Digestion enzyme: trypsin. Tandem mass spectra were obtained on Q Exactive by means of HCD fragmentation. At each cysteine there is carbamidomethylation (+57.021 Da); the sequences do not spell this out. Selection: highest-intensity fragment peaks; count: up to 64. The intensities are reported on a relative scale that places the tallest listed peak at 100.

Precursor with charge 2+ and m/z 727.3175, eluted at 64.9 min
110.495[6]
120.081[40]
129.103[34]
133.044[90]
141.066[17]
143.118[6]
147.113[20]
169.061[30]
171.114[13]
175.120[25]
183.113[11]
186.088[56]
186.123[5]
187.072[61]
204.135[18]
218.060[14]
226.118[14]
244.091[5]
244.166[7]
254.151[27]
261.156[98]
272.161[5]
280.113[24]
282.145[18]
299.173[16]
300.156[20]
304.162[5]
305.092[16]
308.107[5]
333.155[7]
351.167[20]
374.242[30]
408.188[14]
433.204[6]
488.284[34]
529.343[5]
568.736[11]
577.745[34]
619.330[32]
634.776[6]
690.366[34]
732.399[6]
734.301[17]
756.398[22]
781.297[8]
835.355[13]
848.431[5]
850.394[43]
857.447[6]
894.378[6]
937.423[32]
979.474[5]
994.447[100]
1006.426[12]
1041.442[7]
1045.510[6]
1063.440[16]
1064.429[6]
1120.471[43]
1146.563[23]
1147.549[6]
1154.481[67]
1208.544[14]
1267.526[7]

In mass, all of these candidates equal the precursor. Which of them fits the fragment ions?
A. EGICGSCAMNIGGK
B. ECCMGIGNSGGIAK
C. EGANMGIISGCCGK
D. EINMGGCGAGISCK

A
In terms of matched b and y ions, the counts are 14 for A, 1 for B, 3 for C and 1 for D.

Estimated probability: 99%
Fragment assignments:
  129.103 y1-H2O
  133.044 immonium C(cam)
  143.118 GI-CO internal
  147.113 y1
  169.061 b2-H2O
  171.114 GI internal
  186.123 y2-H2O
  187.072 b2
  204.135 y2
  218.060 CG internal
  261.156 y3
  272.161 a3
  282.145 b3-H2O
  300.156 b3
  305.092 CGS internal
  374.242 y4
  488.284 y5
  568.736 y11-H2O 2+
  577.745 y11 2+
  619.330 y6
  690.366 y7
  850.394 y8
  937.423 y9
  994.447 y10
  1154.481 y11